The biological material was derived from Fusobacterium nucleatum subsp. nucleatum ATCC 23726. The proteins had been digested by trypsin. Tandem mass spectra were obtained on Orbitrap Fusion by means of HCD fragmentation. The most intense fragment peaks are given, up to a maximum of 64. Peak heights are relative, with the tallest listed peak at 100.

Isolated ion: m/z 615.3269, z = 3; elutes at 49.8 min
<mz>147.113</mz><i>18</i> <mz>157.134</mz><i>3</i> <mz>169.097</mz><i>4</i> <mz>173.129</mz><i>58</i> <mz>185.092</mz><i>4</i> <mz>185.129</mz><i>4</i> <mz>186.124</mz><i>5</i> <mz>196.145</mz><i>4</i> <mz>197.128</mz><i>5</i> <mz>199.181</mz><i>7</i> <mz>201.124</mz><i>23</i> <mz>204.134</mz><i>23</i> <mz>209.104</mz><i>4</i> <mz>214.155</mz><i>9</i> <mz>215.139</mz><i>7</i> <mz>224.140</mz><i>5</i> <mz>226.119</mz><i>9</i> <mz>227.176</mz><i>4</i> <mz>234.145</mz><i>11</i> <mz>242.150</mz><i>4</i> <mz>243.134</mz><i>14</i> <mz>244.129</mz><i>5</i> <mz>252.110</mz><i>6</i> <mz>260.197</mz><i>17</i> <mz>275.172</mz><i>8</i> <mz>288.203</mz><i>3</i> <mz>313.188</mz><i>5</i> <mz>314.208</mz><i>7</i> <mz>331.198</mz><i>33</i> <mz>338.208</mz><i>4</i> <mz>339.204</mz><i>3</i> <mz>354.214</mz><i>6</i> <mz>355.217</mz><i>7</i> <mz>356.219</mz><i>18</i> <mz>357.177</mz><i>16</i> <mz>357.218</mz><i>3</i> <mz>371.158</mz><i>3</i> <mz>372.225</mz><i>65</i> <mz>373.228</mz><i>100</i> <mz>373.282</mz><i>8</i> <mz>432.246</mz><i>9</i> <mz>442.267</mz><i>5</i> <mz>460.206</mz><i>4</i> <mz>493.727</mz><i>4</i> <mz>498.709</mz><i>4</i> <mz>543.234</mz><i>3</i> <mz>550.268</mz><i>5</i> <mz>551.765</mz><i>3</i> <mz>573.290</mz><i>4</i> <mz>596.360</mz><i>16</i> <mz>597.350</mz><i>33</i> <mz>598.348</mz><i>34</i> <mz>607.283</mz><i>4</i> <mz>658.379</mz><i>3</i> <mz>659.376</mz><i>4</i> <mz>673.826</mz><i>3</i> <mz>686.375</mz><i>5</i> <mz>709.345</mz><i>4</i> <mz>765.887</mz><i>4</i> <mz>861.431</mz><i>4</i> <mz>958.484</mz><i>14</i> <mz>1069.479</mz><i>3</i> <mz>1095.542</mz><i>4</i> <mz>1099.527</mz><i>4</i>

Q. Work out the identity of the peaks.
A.
147.113	y1
173.129	a2
201.124	b2
234.145	y2
313.188	y3-H2O
314.208	b3
331.198	y3
432.246	y4
460.206	int(AHNH)
659.376	y6
673.826	y12^2
709.345	y13^2
765.887	y14^2
861.431	y8
958.484	y9
1095.542	y10

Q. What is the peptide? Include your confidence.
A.
1) SIILAHNHPSDNITPSK - 0.99

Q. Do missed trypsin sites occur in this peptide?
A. None present.

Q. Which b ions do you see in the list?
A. b2 and b3.

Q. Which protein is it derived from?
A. UPF0758 protein FN0909 (FN0909, Q8RF15), residues 176 to 192.